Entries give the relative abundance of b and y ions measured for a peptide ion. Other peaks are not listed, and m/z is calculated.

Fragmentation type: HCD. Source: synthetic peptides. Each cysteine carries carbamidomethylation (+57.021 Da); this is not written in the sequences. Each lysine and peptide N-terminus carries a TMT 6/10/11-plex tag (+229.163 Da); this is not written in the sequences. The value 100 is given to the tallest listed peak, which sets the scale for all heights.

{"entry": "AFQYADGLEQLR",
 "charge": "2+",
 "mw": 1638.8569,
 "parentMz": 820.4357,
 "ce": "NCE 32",
 "peakList": [[175.119,22,"y1"],[288.203,4,"y2"],[301.207,33,"b1"],[416.262,17,"y3"],[448.276,20,"b2"],[545.304,2,"y4"],[576.334,25,"b3"],[658.388,1,"y5"],[715.410,100,"y6"],[739.398,16,"b4"],[810.435,11,"b5"],[830.437,8,"y7"],[901.474,12,"y8"],[925.462,62,"b6"],[982.483,18,"b7"],[1064.537,19,"y9"],[1095.567,12,"b8"],[1192.596,13,"y10"],[1224.610,17,"b9"],[1339.664,23,"y11"],[1352.668,9,"b10"],[1465.752,7,"b11"]]}

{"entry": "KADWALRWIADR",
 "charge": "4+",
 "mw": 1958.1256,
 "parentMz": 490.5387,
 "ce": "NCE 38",
 "peakList": [[175.119,99,"y1"],[290.146,4,"y2"],[294.218,7,"b1++"],[329.736,3,"b2++"],[361.183,28,"y3"],[387.250,100,"b3++"],[408.727,2,"y6++"],[433.936,25,"b7+++"],[465.269,2,"y7++"],[474.267,24,"y4"],[480.289,26,"b4++"],[495.963,4,"b8+++"],[500.788,4,"y8++"],[515.808,49,"b5++"],[533.657,8,"b9+++"],[557.336,7,"b10+++"],[572.350,20,"b6++"],[593.828,74,"y9++"],[595.679,62,"b11+++"],[650.401,2,"b7++"],[651.341,4,"y10++"],[660.346,32,"y5"],[686.860,7,"y11++"],[816.448,5,"y6"]]}

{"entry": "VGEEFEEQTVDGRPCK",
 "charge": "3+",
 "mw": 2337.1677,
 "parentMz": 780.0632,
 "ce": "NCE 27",
 "peakList": [[317.183,5,"y3++"],[329.239,11,"b1"],[376.276,4,"y1"],[386.260,2,"b2"],[423.745,100,"y5++"],[481.258,3,"y6++"],[515.303,6,"b3"],[530.792,1,"y7++"],[581.316,2,"y8++"],[633.359,19,"y3"],[644.345,7,"b4"],[645.345,12,"y9++"],[709.867,11,"y10++"],[791.414,4,"b5"],[846.482,5,"y5"],[847.922,8,"y12++"],[853.415,14,"b13++"],[912.443,9,"y13++"],[920.456,10,"b6"],[961.509,2,"y6"],[976.965,3,"y14++"],[981.957,2,"b15++"],[1005.475,26,"y15++"],[1049.499,9,"b7"],[1060.577,1,"y7"],[1161.625,2,"y8"],[1177.557,3,"b8"],[1278.605,1,"b9"],[1492.700,26,"b11"]]}

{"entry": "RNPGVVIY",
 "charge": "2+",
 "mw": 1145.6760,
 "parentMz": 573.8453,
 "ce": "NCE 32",
 "peakList": [[182.081,14,"y1"],[295.165,13,"y2"],[327.698,8,"b4++"],[377.232,52,"b5++"],[386.271,7,"b1"],[426.766,100,"b6++"],[483.308,40,"b7++"],[493.302,4,"y4"],[500.314,6,"b2"],[654.388,7,"b4"],[753.457,36,"b5"],[852.525,56,"b6"],[965.609,6,"b7"]]}

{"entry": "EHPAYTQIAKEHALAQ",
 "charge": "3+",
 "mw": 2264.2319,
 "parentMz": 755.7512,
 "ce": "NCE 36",
 "peakList": [[147.076,23,"y1"],[218.114,15,"y2"],[297.166,16,"b3++"],[332.684,59,"b4++"],[359.213,29,"b1"],[414.216,34,"b5++"],[464.740,25,"b6++"],[496.272,100,"b2"],[528.769,49,"b7++"],[539.294,6,"y5"],[585.311,21,"b8++"],[593.324,5,"b3"],[620.830,8,"b9++"],[664.362,28,"b4"],[799.459,28,"b10++"],[827.425,12,"b5"],[863.980,61,"b11++"],[885.491,5,"y14++"],[928.473,10,"b6"],[932.510,15,"b12++"],[968.028,7,"b13++"],[1025.594,8,"y7"],[1056.531,11,"b7"],[1096.631,13,"y8"],[1169.615,5,"b8"],[1209.715,5,"y9"]]}